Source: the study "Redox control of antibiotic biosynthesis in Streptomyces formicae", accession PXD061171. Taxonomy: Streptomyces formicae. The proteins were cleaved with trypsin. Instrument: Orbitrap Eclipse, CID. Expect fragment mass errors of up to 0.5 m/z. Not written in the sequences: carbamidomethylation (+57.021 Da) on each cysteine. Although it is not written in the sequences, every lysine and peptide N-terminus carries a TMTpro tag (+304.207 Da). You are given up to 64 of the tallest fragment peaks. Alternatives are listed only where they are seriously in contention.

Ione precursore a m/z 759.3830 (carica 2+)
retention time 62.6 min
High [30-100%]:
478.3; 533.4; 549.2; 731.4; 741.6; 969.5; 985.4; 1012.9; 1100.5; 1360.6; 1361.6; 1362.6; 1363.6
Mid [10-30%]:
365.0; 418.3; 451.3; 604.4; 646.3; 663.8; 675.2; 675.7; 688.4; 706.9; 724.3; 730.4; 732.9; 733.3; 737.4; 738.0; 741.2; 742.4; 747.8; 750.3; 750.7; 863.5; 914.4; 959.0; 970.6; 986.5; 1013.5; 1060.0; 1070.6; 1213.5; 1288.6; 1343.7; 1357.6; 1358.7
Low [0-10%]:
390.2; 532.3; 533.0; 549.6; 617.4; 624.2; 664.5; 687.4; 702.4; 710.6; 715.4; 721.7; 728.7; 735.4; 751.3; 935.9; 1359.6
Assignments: 549.2 [y4], 751.3 [y6], 914.4 [y7], 985.4 [y8], 1100.5 [y9], 418.3 [b1], 533.4 [b2], 604.4 [b3], 969.5 [b6], 1070.6 [b7], 1343.7 [b9], 532.3 [y4-NH3], 733.3 [y6-H2O], 390.2 [a1], 750.3 [prec-H2O++], 970.6 [b6 M+1], 986.5 [y8 M+1]
Hits: {"LDAYSDTCLR": "99%"}
Molecular formula: C58[13C]7H105N15[15N]2O22S
Monoisotopic mass: 1516.7516 Da
Error: -0.1 ppm
Intensity explained: 37%
Bond coverage: 7 of 9
Protein match: p-hydroxybenzoate hydroxylase (KY5_3283c, A0A291Q9B5)
Location: 325-334
Residues whose order the peaks leave open: S5-D6, C8-L9